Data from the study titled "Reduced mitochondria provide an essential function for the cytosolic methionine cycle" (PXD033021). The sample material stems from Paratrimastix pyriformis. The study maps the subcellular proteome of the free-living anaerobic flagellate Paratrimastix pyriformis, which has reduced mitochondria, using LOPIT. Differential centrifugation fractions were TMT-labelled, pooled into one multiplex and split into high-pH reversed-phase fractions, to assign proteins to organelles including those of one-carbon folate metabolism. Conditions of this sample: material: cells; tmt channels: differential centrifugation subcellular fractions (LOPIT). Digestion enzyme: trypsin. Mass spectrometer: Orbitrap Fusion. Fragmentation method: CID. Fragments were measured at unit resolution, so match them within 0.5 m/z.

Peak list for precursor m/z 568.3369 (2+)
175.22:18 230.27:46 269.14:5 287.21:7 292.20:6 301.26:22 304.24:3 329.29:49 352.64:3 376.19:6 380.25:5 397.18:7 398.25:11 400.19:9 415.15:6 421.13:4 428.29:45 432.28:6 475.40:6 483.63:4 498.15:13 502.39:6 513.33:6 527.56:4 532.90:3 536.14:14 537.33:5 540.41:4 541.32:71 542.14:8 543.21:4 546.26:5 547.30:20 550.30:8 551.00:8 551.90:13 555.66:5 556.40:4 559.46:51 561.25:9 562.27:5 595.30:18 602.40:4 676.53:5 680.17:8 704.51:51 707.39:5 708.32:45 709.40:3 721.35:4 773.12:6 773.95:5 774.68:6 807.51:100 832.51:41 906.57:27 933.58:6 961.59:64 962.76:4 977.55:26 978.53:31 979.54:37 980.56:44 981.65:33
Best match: [TMT6plex]-VVIYQER
Certainty: 99%
PTMs: a TMT 6/10/11-plex tag on the N-terminus; Calculated mass: 1134.6600 Da; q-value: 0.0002; Source protein: Poly-U-binding factor 60kDa (PAPYR_2449, A0ABQ8UUH5); Residues: 500-506; Taxon: Paratrimastix pyriformis; Observed mass: 1134.659 Da
Peaks accounted for: y1 175.22, y2-NH3 287.21, a1 301.26, y2 304.24, b1 329.29, a2 400.19, y3-NH3 415.15, b2 428.29, y3 432.28, a3 513.33, b3 541.32, b3 iso1 542.14, parent-H2O++ 559.46, y4 595.30, a4 676.53, b4 704.51, y5 708.32, y5 iso1 709.40, y6 807.51, b5 832.51, a6 933.58, b6 961.59, b6 iso1 962.76